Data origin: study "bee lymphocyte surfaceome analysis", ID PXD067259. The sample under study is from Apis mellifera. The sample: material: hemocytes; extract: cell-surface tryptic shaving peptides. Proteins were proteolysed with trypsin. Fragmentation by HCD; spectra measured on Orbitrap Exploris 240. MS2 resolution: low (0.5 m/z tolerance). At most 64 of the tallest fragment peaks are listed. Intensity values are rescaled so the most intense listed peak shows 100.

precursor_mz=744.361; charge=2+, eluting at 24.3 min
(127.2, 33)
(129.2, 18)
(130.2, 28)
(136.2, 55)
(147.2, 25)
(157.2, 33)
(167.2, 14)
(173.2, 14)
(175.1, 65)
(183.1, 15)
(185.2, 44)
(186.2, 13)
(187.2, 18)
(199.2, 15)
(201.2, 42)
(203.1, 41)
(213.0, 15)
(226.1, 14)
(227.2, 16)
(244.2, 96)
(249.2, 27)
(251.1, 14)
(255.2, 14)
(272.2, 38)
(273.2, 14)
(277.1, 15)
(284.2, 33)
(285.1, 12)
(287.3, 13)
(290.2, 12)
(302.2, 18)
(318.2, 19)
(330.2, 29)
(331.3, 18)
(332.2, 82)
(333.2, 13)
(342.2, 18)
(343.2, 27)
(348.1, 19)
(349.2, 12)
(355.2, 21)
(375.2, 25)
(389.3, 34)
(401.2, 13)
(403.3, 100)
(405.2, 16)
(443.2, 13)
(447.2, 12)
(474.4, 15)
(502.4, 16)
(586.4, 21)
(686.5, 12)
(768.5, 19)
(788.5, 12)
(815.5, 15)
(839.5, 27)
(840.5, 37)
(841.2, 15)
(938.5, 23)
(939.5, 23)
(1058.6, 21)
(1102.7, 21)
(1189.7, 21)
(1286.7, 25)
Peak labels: 272.2 y2+ | 586.4 y5+ | 343.2 y6++ | 203.1 b2+ | 332.2 b3+ | 157.2 y1-H2O+ | 255.2 y2-NH3+ | 185.2 b2-H2O+ | 403.3 a4+ | 175.1 y1+ or a2+
Potential peptides:
1) AMEVNEEVSNIPR | 99%
Modifications: none
Elemental formula: C61H102N18O23S
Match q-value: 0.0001
Protein: N-acetyltransferase family 8 member 3 (726303, A0A7M7LKP2)
Protein positions: 88-100
Taxon: Apis mellifera
Measured neutral mass: 1486.707 Da
Residues the ladder does not order: A1-M2, V4-E7, S9-I11, P12-R13